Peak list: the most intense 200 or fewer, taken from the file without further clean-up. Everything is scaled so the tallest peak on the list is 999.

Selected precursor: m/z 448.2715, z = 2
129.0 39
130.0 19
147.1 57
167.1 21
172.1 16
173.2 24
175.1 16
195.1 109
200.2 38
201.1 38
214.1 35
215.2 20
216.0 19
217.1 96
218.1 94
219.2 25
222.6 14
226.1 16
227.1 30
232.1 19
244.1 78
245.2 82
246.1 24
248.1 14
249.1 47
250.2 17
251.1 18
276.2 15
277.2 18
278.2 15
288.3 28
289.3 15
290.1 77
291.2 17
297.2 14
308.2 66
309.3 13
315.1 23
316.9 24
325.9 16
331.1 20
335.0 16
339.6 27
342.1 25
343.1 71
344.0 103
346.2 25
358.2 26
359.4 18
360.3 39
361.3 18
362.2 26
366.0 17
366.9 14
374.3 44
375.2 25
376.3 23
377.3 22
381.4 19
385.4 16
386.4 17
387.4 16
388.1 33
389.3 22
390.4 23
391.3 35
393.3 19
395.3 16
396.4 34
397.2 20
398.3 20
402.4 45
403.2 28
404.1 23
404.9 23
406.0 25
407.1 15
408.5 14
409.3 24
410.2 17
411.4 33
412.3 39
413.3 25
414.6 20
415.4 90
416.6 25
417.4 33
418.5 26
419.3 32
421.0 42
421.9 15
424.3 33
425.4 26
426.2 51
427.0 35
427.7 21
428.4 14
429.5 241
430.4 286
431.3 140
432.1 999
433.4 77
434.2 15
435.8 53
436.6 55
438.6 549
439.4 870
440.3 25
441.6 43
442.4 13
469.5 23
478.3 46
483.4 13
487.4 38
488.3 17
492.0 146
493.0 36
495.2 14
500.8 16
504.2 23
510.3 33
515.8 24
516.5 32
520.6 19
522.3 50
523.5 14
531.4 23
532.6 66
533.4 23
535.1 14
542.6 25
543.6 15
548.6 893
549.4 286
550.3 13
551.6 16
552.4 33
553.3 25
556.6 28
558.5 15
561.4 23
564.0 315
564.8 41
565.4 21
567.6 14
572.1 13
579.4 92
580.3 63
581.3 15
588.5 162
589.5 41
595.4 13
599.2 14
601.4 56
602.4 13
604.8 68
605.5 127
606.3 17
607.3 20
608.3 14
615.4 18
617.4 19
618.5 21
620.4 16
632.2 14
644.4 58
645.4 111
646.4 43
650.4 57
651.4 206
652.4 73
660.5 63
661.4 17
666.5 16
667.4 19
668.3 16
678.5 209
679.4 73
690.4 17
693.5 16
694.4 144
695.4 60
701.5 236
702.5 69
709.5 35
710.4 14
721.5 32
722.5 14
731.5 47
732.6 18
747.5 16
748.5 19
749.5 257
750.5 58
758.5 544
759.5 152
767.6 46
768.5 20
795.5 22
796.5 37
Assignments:
374.3  y_4
487.4  y_5 +L
588.5  y_6 +T
701.5  y_7 +L
758.5  y_8 +G
195.1  b_2 +HG
308.2  b_3 +L
409.3  b_4 +T
522.3  b_5 +L
579.4  b_6 +G
678.5  b_7 +V
749.5  b_8 +A
391.3  b_4-H2O
561.4  b_6-H2O
660.5  b_7-H2O
167.1  a_2
439.4  prec-H2O++
523.5  b_5 isotope
589.5  y_6 isotope
661.4  b_7-H2O isotope
679.4  b_7 isotope
702.5  y_7 isotope
750.5  b_8 isotope
759.5  y_8 isotope
Best candidate: HGLTLGVAK
Probability correct: 0.99
Mods: none; Chemical formula: C40H70N12O11; Bond coverage: 8 of 8; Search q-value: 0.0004; Neutral mass: 894.528 Da

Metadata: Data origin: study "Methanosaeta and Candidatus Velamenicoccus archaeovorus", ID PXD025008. Sample details: run type: fraction series; organism: Methanosaeta and Candidatus Velamenicoccus archaeovorus (enrichment culture); material: cells; medium: methanogenic medium with limonene as carbon source; extract: 10 000 S pellet (10kS cells); fraction: gel slice 02. Enzyme: trypsin. Acquisition: CID on LTQ Orbitrap Velos. Expect fragment mass errors of up to 0.5 m/z.